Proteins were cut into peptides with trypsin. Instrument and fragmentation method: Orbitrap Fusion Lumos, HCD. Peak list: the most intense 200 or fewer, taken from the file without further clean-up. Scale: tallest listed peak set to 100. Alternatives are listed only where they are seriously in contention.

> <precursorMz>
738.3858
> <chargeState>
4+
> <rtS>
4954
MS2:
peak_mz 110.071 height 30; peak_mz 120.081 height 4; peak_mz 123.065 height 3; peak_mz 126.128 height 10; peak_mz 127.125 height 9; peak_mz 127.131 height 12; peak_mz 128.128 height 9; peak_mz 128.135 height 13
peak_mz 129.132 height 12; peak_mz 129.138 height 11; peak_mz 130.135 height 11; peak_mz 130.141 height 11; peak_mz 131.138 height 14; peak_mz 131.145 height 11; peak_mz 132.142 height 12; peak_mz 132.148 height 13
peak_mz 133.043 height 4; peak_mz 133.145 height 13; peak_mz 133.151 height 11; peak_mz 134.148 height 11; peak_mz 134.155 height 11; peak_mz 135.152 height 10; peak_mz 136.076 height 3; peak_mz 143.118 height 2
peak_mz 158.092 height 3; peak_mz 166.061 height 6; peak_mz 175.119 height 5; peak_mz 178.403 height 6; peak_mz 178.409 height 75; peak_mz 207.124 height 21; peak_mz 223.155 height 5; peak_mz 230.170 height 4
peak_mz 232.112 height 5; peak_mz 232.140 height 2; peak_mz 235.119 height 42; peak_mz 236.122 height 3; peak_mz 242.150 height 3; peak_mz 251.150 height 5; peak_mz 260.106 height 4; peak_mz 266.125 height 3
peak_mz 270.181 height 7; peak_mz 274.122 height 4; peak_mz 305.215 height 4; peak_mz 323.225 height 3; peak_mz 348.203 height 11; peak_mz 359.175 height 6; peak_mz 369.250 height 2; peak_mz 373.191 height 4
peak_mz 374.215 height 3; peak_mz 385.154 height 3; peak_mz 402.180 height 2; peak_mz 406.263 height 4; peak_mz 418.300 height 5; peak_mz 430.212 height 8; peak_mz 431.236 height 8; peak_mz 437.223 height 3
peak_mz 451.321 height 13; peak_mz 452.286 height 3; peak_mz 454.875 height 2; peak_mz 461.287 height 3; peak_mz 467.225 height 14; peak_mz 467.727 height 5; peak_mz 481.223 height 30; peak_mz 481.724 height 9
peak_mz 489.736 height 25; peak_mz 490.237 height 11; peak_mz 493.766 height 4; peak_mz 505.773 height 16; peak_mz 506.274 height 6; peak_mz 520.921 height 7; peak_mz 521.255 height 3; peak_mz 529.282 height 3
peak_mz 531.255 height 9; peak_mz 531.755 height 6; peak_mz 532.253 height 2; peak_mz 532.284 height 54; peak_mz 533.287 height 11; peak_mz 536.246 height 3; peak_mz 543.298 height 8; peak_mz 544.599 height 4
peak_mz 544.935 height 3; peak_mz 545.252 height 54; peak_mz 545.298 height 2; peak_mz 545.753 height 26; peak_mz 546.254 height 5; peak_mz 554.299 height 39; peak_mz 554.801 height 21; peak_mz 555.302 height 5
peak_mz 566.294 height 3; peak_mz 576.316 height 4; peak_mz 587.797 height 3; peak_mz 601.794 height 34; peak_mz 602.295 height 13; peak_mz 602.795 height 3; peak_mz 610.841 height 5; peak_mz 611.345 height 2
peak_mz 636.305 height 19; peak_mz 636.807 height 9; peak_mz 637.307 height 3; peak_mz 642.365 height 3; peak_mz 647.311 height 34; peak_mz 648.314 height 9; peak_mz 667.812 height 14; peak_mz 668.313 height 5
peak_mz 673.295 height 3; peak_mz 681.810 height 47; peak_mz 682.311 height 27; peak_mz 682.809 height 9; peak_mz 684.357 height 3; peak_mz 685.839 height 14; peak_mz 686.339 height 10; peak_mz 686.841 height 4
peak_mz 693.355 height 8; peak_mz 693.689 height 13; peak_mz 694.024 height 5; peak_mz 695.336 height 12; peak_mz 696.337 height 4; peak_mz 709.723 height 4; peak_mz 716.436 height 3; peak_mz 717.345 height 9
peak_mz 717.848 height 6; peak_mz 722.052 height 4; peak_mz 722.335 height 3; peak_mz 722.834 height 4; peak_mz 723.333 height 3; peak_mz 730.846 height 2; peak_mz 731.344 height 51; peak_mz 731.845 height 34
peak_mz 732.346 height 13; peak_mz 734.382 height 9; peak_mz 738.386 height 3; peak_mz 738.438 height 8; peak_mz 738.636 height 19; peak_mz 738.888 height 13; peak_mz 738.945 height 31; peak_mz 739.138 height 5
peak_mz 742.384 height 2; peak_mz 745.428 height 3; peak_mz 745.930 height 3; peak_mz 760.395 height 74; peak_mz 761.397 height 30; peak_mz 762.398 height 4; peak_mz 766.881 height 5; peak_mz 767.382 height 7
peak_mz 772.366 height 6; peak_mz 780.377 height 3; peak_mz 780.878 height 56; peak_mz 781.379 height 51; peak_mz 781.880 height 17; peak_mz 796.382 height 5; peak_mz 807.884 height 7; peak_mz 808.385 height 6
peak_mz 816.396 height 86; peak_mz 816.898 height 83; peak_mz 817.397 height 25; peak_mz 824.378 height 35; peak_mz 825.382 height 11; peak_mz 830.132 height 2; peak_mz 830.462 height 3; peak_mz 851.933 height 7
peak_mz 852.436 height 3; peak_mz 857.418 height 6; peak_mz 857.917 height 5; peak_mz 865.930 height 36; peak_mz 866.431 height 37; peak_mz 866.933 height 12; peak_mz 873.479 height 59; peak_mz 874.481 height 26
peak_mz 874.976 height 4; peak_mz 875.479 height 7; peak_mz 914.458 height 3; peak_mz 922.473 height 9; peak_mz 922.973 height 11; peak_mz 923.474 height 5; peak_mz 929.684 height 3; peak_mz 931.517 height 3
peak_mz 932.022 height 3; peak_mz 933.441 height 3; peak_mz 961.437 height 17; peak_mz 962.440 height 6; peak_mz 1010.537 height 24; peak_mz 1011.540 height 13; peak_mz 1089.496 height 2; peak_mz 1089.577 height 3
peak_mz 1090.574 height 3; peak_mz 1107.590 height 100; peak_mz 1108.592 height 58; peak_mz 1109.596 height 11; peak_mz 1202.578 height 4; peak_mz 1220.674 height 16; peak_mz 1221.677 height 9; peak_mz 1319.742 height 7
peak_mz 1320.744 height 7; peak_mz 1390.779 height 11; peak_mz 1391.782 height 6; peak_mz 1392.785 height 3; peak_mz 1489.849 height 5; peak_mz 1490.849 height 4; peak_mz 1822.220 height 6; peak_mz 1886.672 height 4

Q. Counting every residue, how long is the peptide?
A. 24 residues in total.

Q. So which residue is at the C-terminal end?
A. Residue: arginine (R).

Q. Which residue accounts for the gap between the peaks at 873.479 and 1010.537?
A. A difference of 137.058 is observed; it matches histidine (H), residue mass 137.059.

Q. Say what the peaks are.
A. 175.119 y1 +R, 232.140 y2 +G, 374.215 y4 +AA, 431.236 y5 +G, 532.284 y6 +T, 647.311 y7 +D, 760.395 y8 +L, 873.479 y9 +I, 1010.537 y10 +H, 505.773 y10 2+, 1107.590 y11 +P, 554.299 y11 2+, 1220.674 y12 +L, 610.841 y12 2+, 1319.742 y13 +V, 1390.779 y14 +A, 1489.849 y15 +V, 745.428 y15 2+, 931.517 y18 2+ +LC(cam)V, 709.723 y20 3+ +HQ, 406.263 b1 +(tmtpro)-T, 566.294 b2 +C(cam), 695.336 b3 +E, 824.378 b4 +E, 961.437 b5 +H, 481.223 b5 2+, 1089.496 b6 +Q, 545.252 b6 2+, 1202.578 b7 +L, 601.794 b7 2+, 681.810 b8 2+ +C(cam), 731.344 b9 2+ +V, 780.878 b10 2+ +V, 816.396 b11 2+ +A, 865.930 b12 2+ +V, 922.473 b13 2+ +L, 693.355 b15 3+ +PH, 158.092 y1-NH3, 742.384 y8-H2O, 1089.577 y11-H2O, 1090.574 y11-NH3, 545.298 y11-H2O 2+, 536.246 b6-H2O 2+, 673.295 b8-NH3 2+, 722.335 b9-H2O 2+, 722.834 b9-NH3 2+, 772.366 b10-NH3 2+, 807.884 b11-NH3 2+, 857.418 b12-NH3 2+, 796.382 a4, 933.441 a5, 738.386 precursor 4+, 207.124 int(PH-CO), 223.155 int(HI-CO), 232.112 int(C(cam)V-CO), 235.119 int(PH), 242.150 int(QL), 251.150 int(HI), 260.106 int(C(cam)V), 266.125 int(HQ), 270.181 int(VVA), 274.122 int(LC(cam)), 348.203 int(LPH), 359.175 int(C(cam)VV), 369.250 int(VVAV), 373.191 int(LC(cam)V), 402.180 int(QLC(cam)), 430.212 int(C(cam)VVA), 461.287 int(LPHI), 576.316 int(PHILD), 110.071 imm. H, 133.043 imm. C(cam), 305.215 intact tag, 126.128 reporter, 127.125 reporter, 127.131 reporter, 128.128 reporter, 128.135 reporter, 129.132 reporter, 129.138 reporter, 130.135 reporter, 130.141 reporter, 131.138 reporter, 131.145 reporter, 132.142 reporter, 132.148 reporter, 133.145 reporter, 133.151 reporter, 134.148 reporter, 134.155 reporter, 135.152 reporter, 236.122 int(PH) isotope, 481.724 b5 2+ isotope, 506.274 y10 2+ isotope, 533.287 y6 isotope, 545.753 b6 2+ isotope, 546.254 b6 2+ 2nd isotope, 554.801 y11 2+ isotope, 555.302 y11 2+ 2nd isotope, 602.295 b7 2+ isotope, 602.795 b7 2+ 2nd isotope, 611.345 y12 2+ isotope, 648.314 y7 isotope, 682.311 b8 2+ isotope, 682.809 b8 2+ 2nd isotope, 693.689 b15 3+ isotope, 694.024 b15 3+ 2nd isotope, 696.337 b3 isotope, 723.333 b9-NH3 2+ isotope, 731.845 b9 2+ isotope, 732.346 b9 2+ 2nd isotope, 745.930 y15 2+ isotope, 761.397 y8 isotope, 762.398 y8 2nd isotope, 781.379 b10 2+ isotope, 781.880 b10 2+ 2nd isotope, 808.385 b11-NH3 2+ isotope, 816.898 b11 2+ isotope, 817.397 b11 2+ 2nd isotope, 825.382 b4 isotope, 857.917 b12-NH3 2+ isotope, 866.431 b12 2+ isotope, 866.933 b12 2+ 2nd isotope, 874.481 y9 isotope, 875.479 y9 2nd isotope, 922.973 b13 2+ isotope, 923.474 b13 2+ 2nd isotope, 932.022 y18 2+ isotope, 962.440 b5 isotope, 1011.540 y10 isotope, 1108.592 y11 isotope, 1109.596 y11 2nd isotope, 1221.677 y12 isotope, 1320.744 y13 isotope, 1391.782 y14 isotope, 1392.785 y14 2nd isotope, 1490.849 y15 isotope

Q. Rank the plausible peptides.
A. (tmtpro)-TC(cam)EEHQLC(cam)VVAVLPHILDTGAAGR (confidence 0.99)